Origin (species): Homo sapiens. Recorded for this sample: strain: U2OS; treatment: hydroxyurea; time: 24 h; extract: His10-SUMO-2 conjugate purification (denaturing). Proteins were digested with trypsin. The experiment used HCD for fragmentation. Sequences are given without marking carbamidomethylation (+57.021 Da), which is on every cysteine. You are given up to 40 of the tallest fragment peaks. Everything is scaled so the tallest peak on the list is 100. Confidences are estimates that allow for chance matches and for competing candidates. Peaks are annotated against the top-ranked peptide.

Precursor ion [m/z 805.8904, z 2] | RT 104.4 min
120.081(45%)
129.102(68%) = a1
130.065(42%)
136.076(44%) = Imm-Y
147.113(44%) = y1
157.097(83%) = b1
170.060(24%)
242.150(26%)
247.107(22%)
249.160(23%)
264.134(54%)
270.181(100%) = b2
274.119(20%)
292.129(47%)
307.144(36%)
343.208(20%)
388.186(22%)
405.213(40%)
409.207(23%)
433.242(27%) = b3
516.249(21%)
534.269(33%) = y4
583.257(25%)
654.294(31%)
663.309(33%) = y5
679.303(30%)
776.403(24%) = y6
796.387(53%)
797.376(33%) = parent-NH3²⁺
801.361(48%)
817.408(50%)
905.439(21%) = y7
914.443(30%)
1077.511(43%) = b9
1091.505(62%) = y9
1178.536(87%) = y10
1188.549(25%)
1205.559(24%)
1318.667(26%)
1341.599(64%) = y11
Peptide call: [Carbamyl]-IIYSGEELECNLK
Est. probability: 99%
Precursor error: +0.3 ppm; Matched intensity: 49%; Backbone bonds with an ion: 9 of 12; Source protein: Fibronectin type III domain-containing protein 3B (FNDC3B, Q53EP0); Protein positions: 331-343
Another precursor seems to contribute: QYIQYLFAFECK [z=2] - 292.129 b2, 307.144 y2, 405.213 b3, 583.257 y4, 654.294 y5, 801.361 y6, 914.443 y7, 1205.559 y9